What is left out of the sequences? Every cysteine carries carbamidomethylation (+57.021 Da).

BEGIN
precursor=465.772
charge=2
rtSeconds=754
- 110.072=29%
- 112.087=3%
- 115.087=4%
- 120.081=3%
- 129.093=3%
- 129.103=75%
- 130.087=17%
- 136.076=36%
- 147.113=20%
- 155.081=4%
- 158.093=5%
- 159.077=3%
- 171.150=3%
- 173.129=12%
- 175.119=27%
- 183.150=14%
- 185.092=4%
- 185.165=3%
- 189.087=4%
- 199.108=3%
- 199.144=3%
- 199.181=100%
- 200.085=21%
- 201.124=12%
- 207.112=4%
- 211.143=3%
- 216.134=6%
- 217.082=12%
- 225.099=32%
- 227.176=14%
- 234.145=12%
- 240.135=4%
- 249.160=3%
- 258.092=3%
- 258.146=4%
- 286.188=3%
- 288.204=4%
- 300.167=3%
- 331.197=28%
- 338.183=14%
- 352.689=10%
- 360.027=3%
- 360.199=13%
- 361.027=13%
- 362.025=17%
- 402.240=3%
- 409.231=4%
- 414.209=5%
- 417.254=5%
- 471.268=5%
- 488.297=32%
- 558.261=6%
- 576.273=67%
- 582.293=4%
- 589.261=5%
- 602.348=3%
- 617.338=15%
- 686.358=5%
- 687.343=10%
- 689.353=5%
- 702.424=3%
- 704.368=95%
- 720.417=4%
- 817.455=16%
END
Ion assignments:
m/z 112.087: imm. R-NH3
m/z 129.103: y1-H2O
m/z 130.087: y1-NH3
m/z 147.113: y1
m/z 199.181: a2
m/z 227.176: b2
m/z 286.188: y2-NH3
m/z 300.167: y5-H2O 2+
m/z 352.689: y6 2+
m/z 409.231: y7 2+
m/z 417.254: y3
m/z 471.268: y4-NH3
m/z 488.297: y4
m/z 617.338: y5
m/z 686.358: y6-H2O
m/z 687.343: y6-NH3
m/z 704.368: y6
m/z 817.455: y7
Assignment: IISEANRK (secure, 99%)
Monoisotopic mass: 929.5294 Da
Bond coverage: 6 of 7
Observed mass: 929.529 Da
Order taken from the database: N6-R7

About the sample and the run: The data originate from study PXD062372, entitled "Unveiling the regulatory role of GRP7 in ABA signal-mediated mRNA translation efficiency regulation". The sample derives from Arabidopsis thaliana. The study examines how abscisic acid signalling regulates mRNA translation efficiency in Arabidopsis through the RNA-binding proteins GRP7 and GRP8. In this proteomics part, FLAG-tagged ribosomal protein eL18 was immunoprecipitated from transgenic seedlings to identify ribosome-associated proteins, with wild-type Col-0 seedlings as the negative control. Sample details: material: seedlings, 3 days old; strain: Col-0; genotype: pACTIN2::FLAG-eL18y transgenic; extract: anti-FLAG immunoprecipitate; method: in-gel digest, nanoLC-MS/MS Q Exactive. Proteolysis was carried out with trypsin. The peptide ions were fragmented by HCD.